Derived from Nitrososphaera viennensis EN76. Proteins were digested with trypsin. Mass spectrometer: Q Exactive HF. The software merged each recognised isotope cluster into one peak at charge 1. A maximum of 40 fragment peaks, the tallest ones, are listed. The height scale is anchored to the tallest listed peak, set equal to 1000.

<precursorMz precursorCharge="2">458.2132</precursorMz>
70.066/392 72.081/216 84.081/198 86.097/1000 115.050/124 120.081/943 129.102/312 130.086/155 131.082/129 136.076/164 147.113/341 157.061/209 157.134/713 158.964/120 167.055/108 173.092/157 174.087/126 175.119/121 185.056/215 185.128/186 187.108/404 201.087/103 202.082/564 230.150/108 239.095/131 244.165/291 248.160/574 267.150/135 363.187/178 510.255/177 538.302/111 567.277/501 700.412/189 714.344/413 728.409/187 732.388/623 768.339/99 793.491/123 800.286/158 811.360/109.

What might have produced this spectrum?
#1 SNFGFDTK	secure, 99%

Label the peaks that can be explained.
  84.081 immonium K-NH3
  120.081 immonium F
  129.102 y1-H2O
  130.086 y1-NH3
  147.113 y1
  174.087 a2
  185.056 b2-NH3
  202.082 b2
  230.150 y2-H2O
  248.160 y2
  363.187 y3
  510.255 y4
  567.277 y5
  714.344 y6
  811.360 y7-NH3

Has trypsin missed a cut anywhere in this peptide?
The peptide contains none.